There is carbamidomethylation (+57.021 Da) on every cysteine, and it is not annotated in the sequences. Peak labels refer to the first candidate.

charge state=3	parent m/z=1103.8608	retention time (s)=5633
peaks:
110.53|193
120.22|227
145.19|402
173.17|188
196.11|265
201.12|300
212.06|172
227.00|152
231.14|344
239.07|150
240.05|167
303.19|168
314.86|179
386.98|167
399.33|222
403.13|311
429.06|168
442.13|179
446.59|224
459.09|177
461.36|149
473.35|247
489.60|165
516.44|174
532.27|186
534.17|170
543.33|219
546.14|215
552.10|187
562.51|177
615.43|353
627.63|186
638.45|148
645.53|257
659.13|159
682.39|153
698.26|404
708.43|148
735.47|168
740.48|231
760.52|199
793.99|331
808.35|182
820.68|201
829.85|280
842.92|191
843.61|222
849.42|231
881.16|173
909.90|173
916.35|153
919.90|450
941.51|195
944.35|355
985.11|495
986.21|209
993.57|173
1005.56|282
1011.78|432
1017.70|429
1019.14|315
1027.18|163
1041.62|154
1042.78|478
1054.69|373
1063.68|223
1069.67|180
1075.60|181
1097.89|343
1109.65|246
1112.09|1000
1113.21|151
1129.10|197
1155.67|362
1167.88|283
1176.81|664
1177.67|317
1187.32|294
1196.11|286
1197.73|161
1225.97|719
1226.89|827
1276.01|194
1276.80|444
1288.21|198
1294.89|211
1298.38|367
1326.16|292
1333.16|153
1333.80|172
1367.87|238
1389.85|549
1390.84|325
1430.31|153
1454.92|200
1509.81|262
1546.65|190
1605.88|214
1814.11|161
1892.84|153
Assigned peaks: y19 2+ (1112.09) | y21 2+ (1225.97) | y20 2+ (1176.81) | y24 2+ (1389.85) | a2 (145.19) | y10 (1155.67) | y4 2+ (231.14) | precursor-H2O 3+ (1097.89) | b4 (403.13) | immonium F (120.22) | b7 (760.52) | y22 2+ (1276.01) | b2 (173.17) | b5 (532.27) | y7 (808.35) | y5 (562.51) | y23 2+ (1333.16) | y4 (461.36)
Proposed sequence: TAETELDVVEGMQFDRGYLSPYFVTNAEK (prob. 90%)
PTMs: none | Calculated monoisotopic mass: 3308.5547 Da | Error: +1.8 ppm | Neutral mass: 3308.561 Da | Residues the ladder does not order: T1-A2, E3-T4, G11-L19, S20-Y22, F23-V24, N26-K29

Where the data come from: Organism(s): Methylorubrum extorquens PA1. Recorded for this sample: strain: PA1; material: bacterial cells. Enzyme: trypsin. Instrument = Orbitrap Fusion; fragmentation = HCD. Expect fragment mass errors of up to 0.5 m/z.